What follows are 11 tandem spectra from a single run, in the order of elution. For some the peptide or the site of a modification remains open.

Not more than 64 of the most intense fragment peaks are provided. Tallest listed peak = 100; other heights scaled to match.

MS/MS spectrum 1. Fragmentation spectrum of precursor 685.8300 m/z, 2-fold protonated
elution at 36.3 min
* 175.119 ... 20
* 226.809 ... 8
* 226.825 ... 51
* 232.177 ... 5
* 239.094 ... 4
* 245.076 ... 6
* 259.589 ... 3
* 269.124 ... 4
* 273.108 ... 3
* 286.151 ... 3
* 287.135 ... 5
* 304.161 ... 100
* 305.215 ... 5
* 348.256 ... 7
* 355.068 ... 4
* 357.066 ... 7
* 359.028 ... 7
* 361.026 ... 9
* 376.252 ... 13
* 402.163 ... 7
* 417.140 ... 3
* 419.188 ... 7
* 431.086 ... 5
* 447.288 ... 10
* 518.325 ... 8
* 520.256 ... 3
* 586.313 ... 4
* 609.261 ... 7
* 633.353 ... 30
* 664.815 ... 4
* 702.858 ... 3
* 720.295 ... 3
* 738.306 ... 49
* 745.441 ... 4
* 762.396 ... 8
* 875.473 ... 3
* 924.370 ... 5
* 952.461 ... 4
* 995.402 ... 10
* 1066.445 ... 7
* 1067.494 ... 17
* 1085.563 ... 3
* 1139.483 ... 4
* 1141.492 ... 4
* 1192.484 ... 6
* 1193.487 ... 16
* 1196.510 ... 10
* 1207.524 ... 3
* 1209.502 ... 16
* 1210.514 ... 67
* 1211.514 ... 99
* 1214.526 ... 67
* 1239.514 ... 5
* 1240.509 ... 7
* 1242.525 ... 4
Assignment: [TMTpro]-AAADEW[Trp->Kynurenin]DER
Match probability: 0.90
Alternatives: nothing close
Marked peaks: y1 (175.12) | int. DE (245.08) | y2-18 (286.15) | y2-17 (287.14) | y2 (304.16) | intact tag (305.22) | a1 (348.26) | b1 (376.25) | y3-17 (402.16) | y3 (419.19) | b2 (447.29) | b3 (518.33) | y4 (609.26) | b4 (633.35) | y5-18 (720.30) | y5 (738.31) | b5 (762.40) | y7 (924.37) | b6 (952.46) | y8 (995.40) | b7 (1067.49)

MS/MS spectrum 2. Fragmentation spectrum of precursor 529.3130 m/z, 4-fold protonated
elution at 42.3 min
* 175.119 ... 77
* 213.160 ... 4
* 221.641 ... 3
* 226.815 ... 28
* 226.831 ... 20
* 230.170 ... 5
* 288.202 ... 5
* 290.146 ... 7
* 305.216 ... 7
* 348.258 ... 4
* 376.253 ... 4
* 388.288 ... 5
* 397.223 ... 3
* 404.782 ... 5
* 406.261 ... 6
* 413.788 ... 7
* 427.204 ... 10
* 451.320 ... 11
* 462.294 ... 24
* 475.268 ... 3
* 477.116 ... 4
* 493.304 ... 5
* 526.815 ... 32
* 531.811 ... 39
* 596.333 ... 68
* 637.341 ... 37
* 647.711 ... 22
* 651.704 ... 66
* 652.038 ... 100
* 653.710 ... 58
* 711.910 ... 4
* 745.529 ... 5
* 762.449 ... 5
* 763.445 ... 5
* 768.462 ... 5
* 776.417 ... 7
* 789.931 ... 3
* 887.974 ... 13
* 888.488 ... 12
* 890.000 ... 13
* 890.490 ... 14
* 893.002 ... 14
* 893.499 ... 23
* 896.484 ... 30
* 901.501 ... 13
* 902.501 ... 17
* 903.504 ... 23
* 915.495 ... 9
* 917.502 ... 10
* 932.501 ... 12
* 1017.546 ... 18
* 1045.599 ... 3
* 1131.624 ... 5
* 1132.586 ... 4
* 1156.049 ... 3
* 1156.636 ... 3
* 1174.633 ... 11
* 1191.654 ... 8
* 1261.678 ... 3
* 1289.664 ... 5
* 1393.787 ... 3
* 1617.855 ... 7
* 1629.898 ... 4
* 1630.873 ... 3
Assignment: [TMTpro]-AK[TMTpro]N[Deamidated]EIGVRPLHDR
Match probability: 0.99
Alternatives: nothing close
Marked peaks: y1 (175.12) | y2 (290.15) | intact tag (305.22) | a1 (348.26) | b1 (376.25) | y6^2 (397.22) | b2^2 (404.78) | y3 (427.20) | b3^2 (462.29) | y8^2 (475.27) | b8^3 (493.30) | b4^2 (526.82) | y9^2 (531.81) | y10^2 (596.33) | y5 (637.34) | y6-17 (776.42) | y8-17 (932.50) | y9-17 (1045.60) | y10-17 (1174.63) | y10 (1191.65) | y11-17 (1289.66)

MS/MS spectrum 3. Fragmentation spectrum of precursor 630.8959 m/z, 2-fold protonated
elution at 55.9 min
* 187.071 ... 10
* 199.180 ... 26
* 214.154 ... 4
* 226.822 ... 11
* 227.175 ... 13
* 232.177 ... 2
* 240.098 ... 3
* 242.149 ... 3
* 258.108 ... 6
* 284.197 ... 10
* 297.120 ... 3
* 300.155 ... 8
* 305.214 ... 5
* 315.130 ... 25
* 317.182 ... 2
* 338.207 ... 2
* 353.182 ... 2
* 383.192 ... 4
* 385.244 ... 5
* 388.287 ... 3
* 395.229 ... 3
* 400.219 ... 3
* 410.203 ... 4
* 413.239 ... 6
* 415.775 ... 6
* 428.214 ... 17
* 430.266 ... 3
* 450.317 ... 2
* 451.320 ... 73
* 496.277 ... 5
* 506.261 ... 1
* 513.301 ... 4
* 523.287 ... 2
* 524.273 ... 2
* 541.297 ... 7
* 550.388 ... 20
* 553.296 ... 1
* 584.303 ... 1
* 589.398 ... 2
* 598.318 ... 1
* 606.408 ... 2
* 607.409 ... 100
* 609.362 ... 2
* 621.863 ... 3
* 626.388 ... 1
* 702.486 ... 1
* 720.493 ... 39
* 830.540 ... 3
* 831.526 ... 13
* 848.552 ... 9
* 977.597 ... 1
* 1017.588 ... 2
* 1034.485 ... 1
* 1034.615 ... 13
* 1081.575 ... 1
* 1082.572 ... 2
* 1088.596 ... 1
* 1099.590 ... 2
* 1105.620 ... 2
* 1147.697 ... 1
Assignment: IIGEQLGVK[TMTpro]
Match probability: 0.99
Alternatives: nothing close
Marked peaks: int. GE (187.07) | a2 (199.18) | int. QL-28 (214.15) | b2 (227.18) | int. EQ-18 (240.10) | int. QL (242.15) | int. EQ (258.11) | b3 (284.20) | int. GEQ-18 (297.12) | int. IGE (300.16) | intact tag (305.21) | int. GEQ (315.13) | a4 (385.24) | b4-18 (395.23) | b4 (413.24) | int. IGEQ (428.21) | y1 (451.32) | a5 (513.30) | b5-18 (523.29) | b5-17 (524.27) | b5 (541.30) | y2 (550.39) | y3-18 (589.40) | y3 (607.41) | y4-18 (702.49) | y4 (720.49) | y5-17 (831.53) | y5 (848.55) | y6 (977.60) | y7-17 (1017.59) | y7 (1034.62) | y8 (1147.70)

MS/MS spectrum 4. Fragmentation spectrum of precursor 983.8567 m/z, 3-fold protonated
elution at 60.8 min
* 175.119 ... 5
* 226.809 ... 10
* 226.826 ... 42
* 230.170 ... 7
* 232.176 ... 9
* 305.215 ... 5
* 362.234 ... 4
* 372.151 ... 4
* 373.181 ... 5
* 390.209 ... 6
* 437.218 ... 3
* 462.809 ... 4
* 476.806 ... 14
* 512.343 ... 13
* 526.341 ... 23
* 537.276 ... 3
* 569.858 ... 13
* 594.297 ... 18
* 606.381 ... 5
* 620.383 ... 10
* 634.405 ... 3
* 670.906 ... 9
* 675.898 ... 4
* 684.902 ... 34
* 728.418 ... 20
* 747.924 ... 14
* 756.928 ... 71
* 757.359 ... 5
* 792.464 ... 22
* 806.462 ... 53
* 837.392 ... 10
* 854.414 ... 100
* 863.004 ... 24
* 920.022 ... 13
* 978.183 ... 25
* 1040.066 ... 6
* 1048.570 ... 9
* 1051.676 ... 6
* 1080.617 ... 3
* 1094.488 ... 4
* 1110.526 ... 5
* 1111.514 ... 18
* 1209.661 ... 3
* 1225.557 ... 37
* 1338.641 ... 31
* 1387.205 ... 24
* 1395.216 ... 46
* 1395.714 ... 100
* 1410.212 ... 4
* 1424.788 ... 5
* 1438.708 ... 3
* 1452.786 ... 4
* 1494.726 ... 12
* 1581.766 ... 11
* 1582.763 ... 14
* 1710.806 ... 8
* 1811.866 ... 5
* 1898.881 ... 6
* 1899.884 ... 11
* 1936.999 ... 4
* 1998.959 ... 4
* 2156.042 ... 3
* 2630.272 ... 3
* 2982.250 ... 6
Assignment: [TMTpro]-GK[TMTpro]GTVSTESGVLNQQ[Deamidated]PYGFNTR
Match probability: 0.85
Alternatives: [TMTpro]-GK[TMTpro]GTVSTESGVLNQ[Deamidated]QPYGFNTR, probability 0.15
Marked peaks for the leading candidate: y1 (175.12) | intact tag (305.22) | b1 (362.23) | int. NQQ[Deamidated] (372.15) | y3-17 (373.18) | y3 (390.21) | b4^2 (476.81) | b5^2 (526.34) | y4 (537.28) | b6^2 (569.86) | y5 (594.30) | b7^2 (620.38) | b8-18^2 (675.90) | b8^2 (684.90) | b9^2 (728.42) | b10-18^2 (747.92) | b10^2 (756.93) | y6 (757.36) | b11^2 (806.46) | y7-17 (837.39) | y7 (854.41) | b12^2 (863.00) | b13^2 (920.02) | prec-17^3 (978.18) | b15-17^2 (1040.07) | b15^2 (1048.57) | b5 (1051.68) | y9-17 (1094.49) | y9 (1111.51) | y10 (1225.56) | y11 (1338.64) | y13 (1494.73) | y14 (1581.77) | y14 iso1 (1582.76) | y15 (1710.81) | y16 (1811.87) | y17 (1898.88) | y17 iso1 (1899.88) | y20 (2156.04)

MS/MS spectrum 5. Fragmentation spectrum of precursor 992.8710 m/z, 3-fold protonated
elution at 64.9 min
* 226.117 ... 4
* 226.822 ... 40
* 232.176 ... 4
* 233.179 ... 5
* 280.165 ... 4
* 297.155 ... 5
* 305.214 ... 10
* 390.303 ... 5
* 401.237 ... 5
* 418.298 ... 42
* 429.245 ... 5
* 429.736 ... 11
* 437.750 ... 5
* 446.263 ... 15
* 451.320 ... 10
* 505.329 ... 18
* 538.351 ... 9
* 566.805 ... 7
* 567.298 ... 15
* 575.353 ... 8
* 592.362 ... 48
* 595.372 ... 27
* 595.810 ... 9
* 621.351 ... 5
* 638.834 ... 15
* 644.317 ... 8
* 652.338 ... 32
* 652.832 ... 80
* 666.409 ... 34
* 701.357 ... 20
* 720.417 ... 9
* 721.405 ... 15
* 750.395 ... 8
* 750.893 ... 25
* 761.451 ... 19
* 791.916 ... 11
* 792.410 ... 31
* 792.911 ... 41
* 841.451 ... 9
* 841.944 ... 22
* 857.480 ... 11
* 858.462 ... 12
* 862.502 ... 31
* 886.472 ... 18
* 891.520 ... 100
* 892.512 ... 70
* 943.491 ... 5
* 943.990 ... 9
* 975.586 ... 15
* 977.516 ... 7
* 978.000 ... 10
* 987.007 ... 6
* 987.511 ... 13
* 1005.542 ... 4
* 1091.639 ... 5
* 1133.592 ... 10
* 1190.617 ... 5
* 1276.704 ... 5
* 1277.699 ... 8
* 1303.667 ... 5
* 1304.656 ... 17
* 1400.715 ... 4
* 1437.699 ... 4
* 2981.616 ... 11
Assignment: [TMTpro]-SQ[Deamidated]TVHFQGNPVTVANSIPQAGSK[TMTpro]
Match probability: 0.40
Alternatives: [TMTpro]-SQTVHFQ[Deamidated]GNPVTVANSIPQAGSK[TMTpro], probability 0.30; another sequence or form, probability 0.30
Marked peaks for the leading candidate: int. PQ (226.12) | int. PQA (297.16) | intact tag (305.21) | b5^2 (429.74) | y6-17^2 (437.75) | y6^2 (446.26) | y1 (451.32) | y2 (538.35) | b7^2 (567.30) | y3 (595.37) | b8^2 (595.81) | b9-17^2 (644.32) | b9^2 (652.83) | y4 (666.41) | b10^2 (701.36) | b4 (721.41) | b11^2 (750.89) | b12-18^2 (792.41) | b12-17^2 (792.91) | b13-18^2 (841.94) | b5 (858.46) | b14^2 (886.47) | y6 (891.52) | b15^2 (943.49) | b15^2 iso1 (943.99) | b16-18^2 (978.00) | b16^2 (987.01) | b6-18 (987.51) | b6 (1005.54) | y8 (1091.64) | b7 (1133.59) | b8 (1190.62) | b9 (1304.66)

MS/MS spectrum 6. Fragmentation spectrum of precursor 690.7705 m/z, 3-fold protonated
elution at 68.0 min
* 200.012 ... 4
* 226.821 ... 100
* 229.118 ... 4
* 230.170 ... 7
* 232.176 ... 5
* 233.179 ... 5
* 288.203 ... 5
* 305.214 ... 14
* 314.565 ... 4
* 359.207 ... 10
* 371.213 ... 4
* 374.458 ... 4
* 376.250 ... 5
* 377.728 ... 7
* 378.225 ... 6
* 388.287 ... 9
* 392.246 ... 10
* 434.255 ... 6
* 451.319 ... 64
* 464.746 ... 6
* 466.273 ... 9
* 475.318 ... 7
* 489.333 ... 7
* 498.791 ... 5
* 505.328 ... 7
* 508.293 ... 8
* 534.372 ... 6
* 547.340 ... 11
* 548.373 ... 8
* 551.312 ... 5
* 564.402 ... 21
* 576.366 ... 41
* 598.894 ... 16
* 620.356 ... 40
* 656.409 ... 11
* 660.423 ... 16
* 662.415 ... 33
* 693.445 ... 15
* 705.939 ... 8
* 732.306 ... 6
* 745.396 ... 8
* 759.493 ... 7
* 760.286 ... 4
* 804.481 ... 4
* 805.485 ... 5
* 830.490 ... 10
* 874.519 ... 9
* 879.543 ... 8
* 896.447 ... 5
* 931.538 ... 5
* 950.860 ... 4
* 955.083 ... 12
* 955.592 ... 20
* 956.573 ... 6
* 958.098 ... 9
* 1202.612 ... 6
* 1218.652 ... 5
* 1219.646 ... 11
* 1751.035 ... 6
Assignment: [TMTpro]-ELIVN[Deamidated]EALK[TMTpro]K[TMTpro]
Match probability: 0.95
Alternatives: nothing close
Marked peaks: intact tag (305.21) | b1 (434.26) | y1 (451.32) | y4^2 (534.37) | b2 (547.34) | y5^2 (598.89) | y6^2 (656.41) | b3 (660.42) | y7^2 (705.94) | b4 (759.49) | b5 (874.52)

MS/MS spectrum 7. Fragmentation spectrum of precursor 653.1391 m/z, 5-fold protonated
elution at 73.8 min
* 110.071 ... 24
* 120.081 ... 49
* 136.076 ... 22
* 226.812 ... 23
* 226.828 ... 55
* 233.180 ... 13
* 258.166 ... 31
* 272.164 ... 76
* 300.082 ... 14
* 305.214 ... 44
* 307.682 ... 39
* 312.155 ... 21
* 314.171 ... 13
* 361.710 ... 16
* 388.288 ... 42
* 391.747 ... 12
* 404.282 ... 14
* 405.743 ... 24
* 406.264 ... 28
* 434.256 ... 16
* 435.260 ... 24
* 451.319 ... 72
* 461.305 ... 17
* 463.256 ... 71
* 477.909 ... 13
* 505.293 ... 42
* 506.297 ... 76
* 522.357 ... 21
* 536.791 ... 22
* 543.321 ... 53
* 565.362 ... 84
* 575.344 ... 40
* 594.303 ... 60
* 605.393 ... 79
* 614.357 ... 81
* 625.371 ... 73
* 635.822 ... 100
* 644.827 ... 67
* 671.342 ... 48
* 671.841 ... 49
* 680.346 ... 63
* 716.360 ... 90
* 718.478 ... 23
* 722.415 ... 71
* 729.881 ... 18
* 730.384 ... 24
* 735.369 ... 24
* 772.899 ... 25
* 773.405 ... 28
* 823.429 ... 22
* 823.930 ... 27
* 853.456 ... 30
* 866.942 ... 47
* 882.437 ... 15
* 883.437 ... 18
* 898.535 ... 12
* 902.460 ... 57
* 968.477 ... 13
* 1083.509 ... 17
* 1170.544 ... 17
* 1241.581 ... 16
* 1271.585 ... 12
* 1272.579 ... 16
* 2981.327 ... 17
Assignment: [TMTpro]-THAPVDFDTAVASTITSHDAGYINK[TMTpro] with a sodium ion in place of a proton (+21.982 Da) (unlocalised)
Match probability: 0.90
Alternatives: nothing close
Marked peaks: imm. H (110.07) | imm. F (120.08) | imm. Y (136.08) | b2^2 (272.16) | intact tag (305.21) | b3^2 (307.68) | int. PVD (312.16) | b5^2 (405.74) | b1 (406.26) | y1 (451.32) | b6^2 (463.26) | y10^3 (477.91) | b7^2 (536.79) | b2 (543.32) | y2 (565.36) | b8^2 (594.30) | b3 (614.36) | b9-18^2 (635.82) | b9^2 (644.83) | b10-18^2 (671.34) | b10-18^2 iso1 (671.84) | b10^2 (680.35) | y10^2 (716.36) | b11^2 (729.88) | b11^2 iso1 (730.38) | y11^2 (772.90) | y11^2 iso1 (773.41) | y12^2 (823.43) | y12^2 iso1 (823.93) | y13^2 (866.94) | y22^3 (883.44) | y5 (898.54) | y14^2 (902.46)

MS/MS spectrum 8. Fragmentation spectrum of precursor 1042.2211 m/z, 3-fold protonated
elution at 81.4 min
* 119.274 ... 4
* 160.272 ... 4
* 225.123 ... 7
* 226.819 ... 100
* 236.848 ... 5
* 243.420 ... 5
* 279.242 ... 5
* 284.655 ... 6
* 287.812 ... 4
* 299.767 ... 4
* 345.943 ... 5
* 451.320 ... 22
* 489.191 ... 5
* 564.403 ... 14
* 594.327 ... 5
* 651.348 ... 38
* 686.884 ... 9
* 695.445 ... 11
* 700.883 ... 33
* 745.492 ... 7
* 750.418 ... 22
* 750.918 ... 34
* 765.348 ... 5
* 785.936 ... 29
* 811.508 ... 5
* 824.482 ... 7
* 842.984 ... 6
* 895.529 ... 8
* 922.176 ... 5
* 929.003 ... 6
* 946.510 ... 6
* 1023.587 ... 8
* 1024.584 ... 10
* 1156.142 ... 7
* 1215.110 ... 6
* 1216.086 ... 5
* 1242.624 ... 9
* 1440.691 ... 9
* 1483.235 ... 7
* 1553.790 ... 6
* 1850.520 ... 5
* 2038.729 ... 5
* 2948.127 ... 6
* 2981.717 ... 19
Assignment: [TMTpro]-RWDLSPQNVVAIGDSGNDAEMLK[TMTpro] isolated at M+1
Match probability: 0.99
Alternatives: nothing close
Marked peaks: y1 (451.32) | y2 (564.40) | b7^2 (594.33) | b8^2 (651.35) | y3 (695.45) | b9^2 (700.88) | b10^2 (750.42) | b10^2 iso1 (750.92) | b11^2 (785.94) | y4 (824.48) | y5 (895.53) | b20^2 (1215.11) | y11 (1440.69) | y12 (1553.79)

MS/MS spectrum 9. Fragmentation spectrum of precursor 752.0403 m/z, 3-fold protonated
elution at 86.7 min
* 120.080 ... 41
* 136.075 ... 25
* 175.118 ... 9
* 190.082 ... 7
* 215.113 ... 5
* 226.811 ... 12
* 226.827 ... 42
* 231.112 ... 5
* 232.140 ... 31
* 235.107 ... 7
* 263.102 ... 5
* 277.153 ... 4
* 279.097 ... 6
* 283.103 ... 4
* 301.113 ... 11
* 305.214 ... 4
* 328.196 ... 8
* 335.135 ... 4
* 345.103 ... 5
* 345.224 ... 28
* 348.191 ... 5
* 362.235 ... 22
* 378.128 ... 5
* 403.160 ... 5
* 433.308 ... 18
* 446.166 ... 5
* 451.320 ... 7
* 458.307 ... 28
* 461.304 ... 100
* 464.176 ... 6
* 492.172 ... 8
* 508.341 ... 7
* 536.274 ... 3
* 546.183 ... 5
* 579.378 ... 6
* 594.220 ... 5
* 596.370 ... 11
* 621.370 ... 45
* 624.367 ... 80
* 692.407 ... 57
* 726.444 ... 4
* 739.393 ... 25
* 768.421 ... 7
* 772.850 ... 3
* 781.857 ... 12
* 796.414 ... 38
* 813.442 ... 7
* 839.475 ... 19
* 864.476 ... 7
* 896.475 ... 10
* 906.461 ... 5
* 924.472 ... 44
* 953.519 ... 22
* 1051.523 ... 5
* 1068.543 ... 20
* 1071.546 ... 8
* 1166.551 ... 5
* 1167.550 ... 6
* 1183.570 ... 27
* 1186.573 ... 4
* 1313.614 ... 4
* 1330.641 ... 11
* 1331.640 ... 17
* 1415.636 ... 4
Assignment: [TMTpro]-GVYN[Deamidated]GQFDDNFAYLLGR
Match probability: 0.99
Alternatives: nothing close
Marked peaks: imm. F (120.08) | imm. Y (136.08) | y1 (175.12) | y2-17 (215.11) | y2 (232.14) | int. AY (235.11) | int. FD (263.10) | int. YL (277.15) | int. YN[Deamidated] (279.10) | int. N[Deamidated]GQ (301.11) | intact tag (305.21) | y3-17 (328.20) | int. DDN (345.10) | y3 (345.22) | int. AYL (348.19) | b1 (362.24) | int. FDD (378.13) | a2 (433.31) | y4 (458.31) | b2 (461.30) | int. YN[Deamidated]GQ (464.18) | int. FDDN (492.17) | a3 (596.37) | y5 (621.37) | b3 (624.37) | y6 (692.41) | b4 (739.39) | a5 (768.42) | b5 (796.41) | y7 (839.48) | a6 (896.48) | b6-18 (906.46) | b6 (924.47) | y8 (953.52) | y9-17 (1051.52) | y9 (1068.54) | b7 (1071.55) | y10-17 (1166.55) | y10-17 iso1 (1167.55) | y10 (1183.57) | b8 (1186.57) | y11-17 (1313.61) | y11 (1330.64) | y11 iso1 (1331.64) | b10 (1415.64)

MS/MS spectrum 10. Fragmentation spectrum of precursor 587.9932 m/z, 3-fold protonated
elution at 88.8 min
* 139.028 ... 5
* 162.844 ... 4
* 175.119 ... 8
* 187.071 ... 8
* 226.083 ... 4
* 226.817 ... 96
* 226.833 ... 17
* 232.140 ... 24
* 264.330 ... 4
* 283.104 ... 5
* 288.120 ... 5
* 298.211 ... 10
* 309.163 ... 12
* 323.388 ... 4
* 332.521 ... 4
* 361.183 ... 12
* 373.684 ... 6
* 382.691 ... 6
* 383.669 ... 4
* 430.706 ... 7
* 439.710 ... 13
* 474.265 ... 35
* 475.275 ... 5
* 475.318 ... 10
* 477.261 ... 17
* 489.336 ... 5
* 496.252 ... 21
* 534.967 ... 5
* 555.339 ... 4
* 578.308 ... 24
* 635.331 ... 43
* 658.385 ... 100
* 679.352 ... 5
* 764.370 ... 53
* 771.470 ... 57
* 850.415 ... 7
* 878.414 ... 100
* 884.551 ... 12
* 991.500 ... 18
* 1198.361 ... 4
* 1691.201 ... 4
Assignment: [TMTpro]-GN[Deamidated]TGENLLALLEGR
Match probability: 0.98
Alternatives: nothing close
Marked peaks: y1 (175.12) | int. GE (187.07) | y2 (232.14) | int. TGE (288.12) | int. LLA (298.21) | y3 (361.18) | y4 (474.27) | b2 (477.26) | b3 (578.31) | b4 (635.33) | y6 (658.39) | b5 (764.37) | y7 (771.47) | a6 (850.42) | b6 (878.41) | y8 (884.55) | b7 (991.50)

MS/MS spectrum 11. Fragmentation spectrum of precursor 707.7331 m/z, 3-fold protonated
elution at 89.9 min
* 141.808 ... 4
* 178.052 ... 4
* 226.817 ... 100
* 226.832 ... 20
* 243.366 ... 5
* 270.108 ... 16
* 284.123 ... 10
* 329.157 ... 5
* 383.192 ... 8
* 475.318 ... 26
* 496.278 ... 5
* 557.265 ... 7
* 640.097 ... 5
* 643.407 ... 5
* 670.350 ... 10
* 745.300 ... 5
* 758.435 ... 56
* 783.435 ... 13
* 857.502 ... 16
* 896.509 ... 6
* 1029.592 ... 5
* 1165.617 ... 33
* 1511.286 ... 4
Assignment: [TMTpro]-GLPADVVPGDILLLDD[Dehydrated]GR
Match probability: 0.80
Alternatives: [TMTpro]-GLPADVVPGDILLLD[Dehydrated]DGR, probability 0.05; another sequence or form, probability 0.15
Marked peaks for the leading candidate: int. PGD (270.11) | int. PAD (284.12) | y3 (329.16) | int. PADV (383.19) | b2 (475.32) | int. PGDIL (496.28) | y5 (557.27) | b4 (643.41) | y6 (670.35) | b5 (758.44) | y7 (783.44) | b6 (857.50) | y8 (896.51) | y11 (1165.62)

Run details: Digestion protease: trypsin. Measured on Orbitrap Fusion Lumos.